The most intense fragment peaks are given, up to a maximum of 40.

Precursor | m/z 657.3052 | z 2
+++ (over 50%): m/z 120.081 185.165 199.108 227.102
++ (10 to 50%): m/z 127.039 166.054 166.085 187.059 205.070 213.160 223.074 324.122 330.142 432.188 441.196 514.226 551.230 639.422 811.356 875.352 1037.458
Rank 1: VIPEVDM[Oxidation]PSHSS
Reliability: 80%
Lower-ranked matches: other (prob. 20%)
Precursor neutral mass: 1312.596 Da
Assignments: {"y(3)+": 330.142, "y(5)+": 514.226, "y(8)+": 875.352, "y(10)++": 551.230, "b(2)+": 213.160, "y(8)-CH4SO+": 811.356, "y(10)-CH4SO+": 1037.458, "a(2)+": 185.165, "internal PEVD": 441.196}

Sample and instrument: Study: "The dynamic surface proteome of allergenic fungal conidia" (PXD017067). Recorded for this sample: material: resting conidia. The protein sample was treated with trypsin for digestion. Mass spectrometer used: Q Exactive.